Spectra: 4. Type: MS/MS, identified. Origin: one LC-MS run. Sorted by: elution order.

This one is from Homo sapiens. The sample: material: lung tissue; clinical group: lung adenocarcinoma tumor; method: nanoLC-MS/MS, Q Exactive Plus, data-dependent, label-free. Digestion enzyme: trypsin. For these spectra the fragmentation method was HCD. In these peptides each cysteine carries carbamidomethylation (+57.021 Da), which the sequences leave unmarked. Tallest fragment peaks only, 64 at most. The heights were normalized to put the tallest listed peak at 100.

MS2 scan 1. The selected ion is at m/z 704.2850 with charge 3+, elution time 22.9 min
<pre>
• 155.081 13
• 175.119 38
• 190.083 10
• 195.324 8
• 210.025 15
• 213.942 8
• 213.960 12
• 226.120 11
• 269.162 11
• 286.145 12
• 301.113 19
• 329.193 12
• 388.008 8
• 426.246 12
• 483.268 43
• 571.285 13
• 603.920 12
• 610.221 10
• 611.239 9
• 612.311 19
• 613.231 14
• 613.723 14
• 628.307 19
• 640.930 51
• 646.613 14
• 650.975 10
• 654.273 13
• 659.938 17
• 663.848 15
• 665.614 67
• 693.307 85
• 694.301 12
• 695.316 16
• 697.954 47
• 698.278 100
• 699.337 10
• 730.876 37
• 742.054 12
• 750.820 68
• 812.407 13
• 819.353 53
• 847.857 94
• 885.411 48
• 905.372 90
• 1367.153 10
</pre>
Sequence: DGQDGHDGDRGDSGEEGPPGR isolated at M+1
Conf.: 90%
Calculated mass: 2108.8380 Da; Order not shown by the fragments: G2-Q3, G8-D12, S13-E15, P19-G20
Matched peaks:
m/z 175.119: y1 +R
m/z 329.193: y3 +PG
m/z 426.246: y4 +P
m/z 483.268: y5 +G
m/z 612.311: y6 +E
m/z 885.411: y9 +SGE
m/z 693.307: y14^2
m/z 750.820: y15^2 +D
m/z 819.353: y16^2 +H
m/z 847.857: y17^2 +G
m/z 905.372: y18^2 +D
m/z 603.920: y18^3
m/z 665.614: y20^3 +GQ
m/z 301.113: b3 +DGQ
m/z 610.221: b6 +DGH
m/z 613.231: b12^2
m/z 697.954: parent-18^3
m/z 698.278: parent-17^3
m/z 155.081: internal GP

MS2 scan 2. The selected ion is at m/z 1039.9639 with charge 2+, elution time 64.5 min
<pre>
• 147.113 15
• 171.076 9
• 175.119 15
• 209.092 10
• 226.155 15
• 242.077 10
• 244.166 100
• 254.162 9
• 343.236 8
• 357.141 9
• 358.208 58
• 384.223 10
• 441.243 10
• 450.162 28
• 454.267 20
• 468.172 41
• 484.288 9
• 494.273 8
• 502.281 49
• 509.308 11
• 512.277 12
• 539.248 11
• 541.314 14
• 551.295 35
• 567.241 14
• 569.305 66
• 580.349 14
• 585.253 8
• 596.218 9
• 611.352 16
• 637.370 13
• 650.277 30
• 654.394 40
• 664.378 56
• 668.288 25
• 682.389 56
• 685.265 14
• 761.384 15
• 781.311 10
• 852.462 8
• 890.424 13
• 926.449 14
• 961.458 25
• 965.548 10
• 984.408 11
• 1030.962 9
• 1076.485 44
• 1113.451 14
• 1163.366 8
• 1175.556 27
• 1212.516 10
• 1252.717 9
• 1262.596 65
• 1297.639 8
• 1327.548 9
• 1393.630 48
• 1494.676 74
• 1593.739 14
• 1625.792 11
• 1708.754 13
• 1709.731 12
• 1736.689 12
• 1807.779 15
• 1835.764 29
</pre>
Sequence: EPGSN(deam)VTMSVDAECVPMVR
Conf.: 99%
Calculated mass: 2077.9119 Da; Order not shown by the fragments: E1-N5, C14-V15, P16-V18
Matched peaks:
m/z 175.119: y1 +R
m/z 502.281: y4 +PMV
m/z 761.384: y6 +CV
m/z 890.424: y7 +E
m/z 961.458: y8 +A
m/z 1076.485: y9 +D
m/z 1175.556: y10 +V
m/z 1262.596: y11 +S
m/z 1393.630: y12 +M
m/z 1494.676: y13 +T
m/z 1593.739: y14 +V
m/z 585.253: b6
m/z 209.092: b2-18
m/z 468.172: b5-18
m/z 567.241: b6-18
m/z 668.288: b7-18
m/z 1030.962: parent-18^2
m/z 357.141: internal PGSN(deam)

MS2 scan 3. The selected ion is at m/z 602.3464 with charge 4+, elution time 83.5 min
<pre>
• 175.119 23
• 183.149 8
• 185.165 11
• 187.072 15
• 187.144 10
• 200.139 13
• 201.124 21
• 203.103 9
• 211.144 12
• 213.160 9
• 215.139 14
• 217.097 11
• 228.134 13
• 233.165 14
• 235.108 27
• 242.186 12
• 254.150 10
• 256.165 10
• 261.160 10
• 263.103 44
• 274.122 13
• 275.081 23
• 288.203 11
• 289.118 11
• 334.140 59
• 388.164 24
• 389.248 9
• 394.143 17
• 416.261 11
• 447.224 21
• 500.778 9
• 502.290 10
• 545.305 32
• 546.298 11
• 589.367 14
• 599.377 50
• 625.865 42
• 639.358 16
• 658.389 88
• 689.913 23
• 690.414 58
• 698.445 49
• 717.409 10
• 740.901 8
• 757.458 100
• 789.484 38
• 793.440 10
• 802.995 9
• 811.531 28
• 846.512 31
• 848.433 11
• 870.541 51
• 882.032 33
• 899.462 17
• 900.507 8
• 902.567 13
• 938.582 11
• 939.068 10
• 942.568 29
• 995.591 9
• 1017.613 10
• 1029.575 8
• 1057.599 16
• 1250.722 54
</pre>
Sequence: AALCNLASLLKPGGHLVTTVTLR isolated at M+1
Conf.: 85%
Also possible: AALCN(deam)LASLLKPGGHLVTTVTLR (5%)
Either deamidation, or the instrument picked a heavier isotope.
Calculated mass: 2404.3624 Da; Order not shown by the fragments: A1-L3, N5-L6, P12-H15, T19-V20
Matched peaks (top candidate):
m/z 175.119: y1 +R
m/z 288.203: y2 +L
m/z 389.248: y3 +T
m/z 589.367: y5 +TV
m/z 690.414: y6 +T
m/z 789.484: y7 +V
m/z 902.567: y8 +L
m/z 1250.722: y12
m/z 625.865: y12^2
m/z 689.913: y13^2 +K
m/z 802.995: y15^2 +LL
m/z 846.512: y16^2 +S
m/z 882.032: y17^2 +A
m/z 995.591: y19^2 +NL
m/z 717.409: y20^3 +C
m/z 256.165: b3 +AAL
m/z 388.164: internal LCN

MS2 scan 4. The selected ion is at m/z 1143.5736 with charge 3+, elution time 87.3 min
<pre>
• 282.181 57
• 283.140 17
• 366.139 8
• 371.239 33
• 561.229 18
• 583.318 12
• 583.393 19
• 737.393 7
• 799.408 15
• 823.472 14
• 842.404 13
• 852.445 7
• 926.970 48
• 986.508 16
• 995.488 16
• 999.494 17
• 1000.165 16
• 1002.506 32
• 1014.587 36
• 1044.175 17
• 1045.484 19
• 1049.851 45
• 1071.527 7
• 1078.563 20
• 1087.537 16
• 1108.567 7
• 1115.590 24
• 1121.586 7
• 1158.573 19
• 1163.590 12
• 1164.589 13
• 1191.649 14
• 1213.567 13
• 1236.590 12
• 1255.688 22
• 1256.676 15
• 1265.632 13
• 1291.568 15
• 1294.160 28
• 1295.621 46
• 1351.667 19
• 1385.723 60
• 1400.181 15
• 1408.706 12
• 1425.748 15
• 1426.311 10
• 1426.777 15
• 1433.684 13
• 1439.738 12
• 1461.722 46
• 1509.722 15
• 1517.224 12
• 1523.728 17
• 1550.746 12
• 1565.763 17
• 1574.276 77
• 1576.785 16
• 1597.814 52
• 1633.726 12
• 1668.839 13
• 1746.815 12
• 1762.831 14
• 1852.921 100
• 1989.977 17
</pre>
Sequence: PALPQGYDGWQILHPSAPN(deam)GGGVLGSCDLVPVR
Conf.: 90%
Calculated mass: 3427.6983 Da; Order not shown by the fragments: P1-L3, P4-Q5, G6-Y7, W10-Q11, P15-S16, P18-N19, G20-V23, G25-D28, L29-V30, P31-R33
Matched peaks:
m/z 371.239: y3 +PVR
m/z 583.393: y5 +LV
m/z 1002.506: y9
m/z 1115.590: y10 +L
m/z 1385.723: y14
m/z 1597.814: y16 +PN(deam)
m/z 799.408: y16^2
m/z 1668.839: y17 +A
m/z 1852.921: y19 +PS
m/z 926.970: y19^2
m/z 1989.977: y20 +H
m/z 995.488: y20^2
m/z 1108.567: y22^2 +IL
m/z 1265.632: y24^2 +WQ
m/z 1294.160: y25^2 +G
m/z 1351.667: y26^2 +D
m/z 1461.722: y28^2 +GY
m/z 1574.276: y30^2 +PQ
m/z 1049.851: y30^3
m/z 282.181: b3 +PAL
m/z 842.404: b8
m/z 1213.567: b11 +GWQ
m/z 1439.738: b13 +IL
m/z 1576.785: b14 +H
m/z 986.508: y20-18^2
m/z 1163.590: y23-18^2
m/z 1517.224: y29-17^2
m/z 1565.763: y30-17^2
m/z 283.140: internal PQG
m/z 561.229: internal PQGYD